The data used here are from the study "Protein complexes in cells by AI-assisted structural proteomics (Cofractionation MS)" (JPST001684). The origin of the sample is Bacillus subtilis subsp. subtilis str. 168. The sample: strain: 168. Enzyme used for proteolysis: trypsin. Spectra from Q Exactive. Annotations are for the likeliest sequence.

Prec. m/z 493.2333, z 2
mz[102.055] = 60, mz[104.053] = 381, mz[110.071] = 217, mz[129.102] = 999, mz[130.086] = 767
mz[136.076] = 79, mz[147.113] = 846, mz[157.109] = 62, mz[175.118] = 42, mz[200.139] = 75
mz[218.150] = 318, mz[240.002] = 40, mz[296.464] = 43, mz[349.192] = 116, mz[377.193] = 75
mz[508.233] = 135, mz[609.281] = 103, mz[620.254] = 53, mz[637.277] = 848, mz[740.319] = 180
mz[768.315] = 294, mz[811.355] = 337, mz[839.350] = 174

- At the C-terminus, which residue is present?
  Lysine, written K.

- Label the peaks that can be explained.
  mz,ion
147.113,y1
218.150,y2
349.192,y3
609.281,y5
377.193,b3
508.233,b4
637.277,b5
768.315,b6
839.350,b7
129.102,y1-H2O
130.086,y1-NH3
200.139,y2-H2O
811.355,y7-H2O
620.254,b5-NH3
740.319,a6
102.055,immonium E
104.053,immonium M
136.076,immonium Y

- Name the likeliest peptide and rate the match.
  RGYMEMAK
Confidence: very high
Other possibilities: none found